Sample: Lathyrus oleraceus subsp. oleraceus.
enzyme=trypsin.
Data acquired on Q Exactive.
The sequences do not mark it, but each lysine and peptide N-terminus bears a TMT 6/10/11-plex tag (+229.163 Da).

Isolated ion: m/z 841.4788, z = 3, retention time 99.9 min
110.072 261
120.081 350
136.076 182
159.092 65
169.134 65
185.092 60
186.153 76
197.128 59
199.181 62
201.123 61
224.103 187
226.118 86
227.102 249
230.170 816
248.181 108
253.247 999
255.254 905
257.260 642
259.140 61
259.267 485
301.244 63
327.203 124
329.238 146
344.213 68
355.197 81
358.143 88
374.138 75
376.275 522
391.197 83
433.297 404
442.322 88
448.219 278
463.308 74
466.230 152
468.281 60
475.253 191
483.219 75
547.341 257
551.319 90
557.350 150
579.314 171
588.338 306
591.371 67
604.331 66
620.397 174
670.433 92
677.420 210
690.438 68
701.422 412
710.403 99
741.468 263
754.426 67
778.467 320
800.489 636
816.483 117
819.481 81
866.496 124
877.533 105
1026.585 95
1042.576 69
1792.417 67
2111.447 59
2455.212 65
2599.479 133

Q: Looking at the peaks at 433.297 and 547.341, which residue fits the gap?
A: gap=114.044; residue=asparagine (N); residue mass=114.043

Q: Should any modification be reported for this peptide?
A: Yes, the peptide bears oxidation on M8.

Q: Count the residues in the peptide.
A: Residues: 19.

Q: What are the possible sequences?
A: NMIIVPEM(ox)IGSIIGVYNGK
Posterior probability: 99%

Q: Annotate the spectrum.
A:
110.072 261 unknown
120.081 350 unknown
136.076 182 Y immonium
159.092 65 unknown
169.134 65 unknown
185.092 60 unknown
186.153 76 unknown
197.128 59 unknown
199.181 62 unknown
201.123 61 unknown
224.103 187 unknown
226.118 86 unknown
227.102 249 unknown
230.170 816 intact tag
248.181 108 unknown
253.247 999 unknown
255.254 905 unknown
257.260 642 unknown
259.140 61 unknown
259.267 485 unknown
301.244 63 unknown
327.203 124 unknown
329.238 146 unknown
344.213 68 b1
355.197 81 unknown
358.143 88 unknown
374.138 75 internal PEM(ox)
376.275 522 y1
391.197 83 unknown
433.297 404 y2
442.322 88 unknown
448.219 278 unknown
463.308 74 unknown
466.230 152 unknown
468.281 60 unknown
475.253 191 b2
483.219 75 unknown
547.341 257 y3
551.319 90 unknown
557.350 150 unknown
579.314 171 unknown
588.338 306 b3
591.371 67 unknown
604.331 66 unknown
620.397 174 unknown
670.433 92 unknown
677.420 210 unknown
690.438 68 unknown
701.422 412 b4
710.403 99 y4
741.468 263 unknown
754.426 67 unknown
778.467 320 unknown
800.489 636 b5
816.483 117 unknown
819.481 81 unknown
866.496 124 y6
877.533 105 unknown
1026.585 95 b7
1042.576 69 unknown
1792.417 67 unknown
2111.447 59 unknown
2455.212 65 unknown
2599.479 133 unknown

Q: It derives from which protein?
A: 40S ribosomal protein S15-4 (KIW84_061584, A0A9D4W5F4, Pisum sativum), residues 175 to 193 (not unique: other genes encoding it, 3).

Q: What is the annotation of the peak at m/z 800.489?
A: The m/z 800.489 peak is b5, meaning the first 5 residues (NMIIV), charge 1+.

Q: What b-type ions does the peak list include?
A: b1, b2, b3, b4, b5 and b7.